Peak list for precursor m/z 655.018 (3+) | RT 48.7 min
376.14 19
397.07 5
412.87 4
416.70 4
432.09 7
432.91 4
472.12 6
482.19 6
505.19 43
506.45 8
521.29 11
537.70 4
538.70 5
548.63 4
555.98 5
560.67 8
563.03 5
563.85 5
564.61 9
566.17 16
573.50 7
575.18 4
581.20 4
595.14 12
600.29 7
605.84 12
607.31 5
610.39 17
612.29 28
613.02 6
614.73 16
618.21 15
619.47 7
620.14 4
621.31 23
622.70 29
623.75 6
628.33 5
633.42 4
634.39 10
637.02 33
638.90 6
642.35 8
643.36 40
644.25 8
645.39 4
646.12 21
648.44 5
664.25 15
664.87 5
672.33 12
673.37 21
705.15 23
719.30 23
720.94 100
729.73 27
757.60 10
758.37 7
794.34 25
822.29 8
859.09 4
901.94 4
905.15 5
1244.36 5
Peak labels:
376.14,y1+ +K[TMT6plex]
505.19,y2+ +E
618.21,y3+ +L
719.30,y4+ +T
416.70,y5++ +I
472.12,b2+ +[TMT6plex]-NQ
537.70,b8++
566.17,b9++ +G
1244.36,b10+ +I
622.70,b10++
673.37,b11++ +T
729.73,b12++ +L
794.34,b13++ +E
600.29,y3-H2O+
664.25,b11-H2O++
720.94,b12-H2O++
646.12,a4+
Proposed sequence: [TMT6plex]-NQDSEVDGGITLEK[TMT6plex], probability 90%
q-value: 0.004 | Source protein: Two pore channel protein 1 (TPCN1, Q9ULQ1) | Taxon: Homo sapiens | Observed mass: 1962.032 Da

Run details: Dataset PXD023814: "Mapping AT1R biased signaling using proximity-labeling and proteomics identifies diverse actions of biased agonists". Biological source: Homo sapiens. Sample details: material: cells (streptavidin-enriched proximity-labeled proteins); genotype: doxycycline-inducible AT1R-APEX overexpression; extract: biotin-streptavidin enrichment; method: TMT multiplexed labeling, Orbitrap. The protease here was trypsin. Fragmentation by CID. Expect fragment mass errors of up to 0.5 m/z.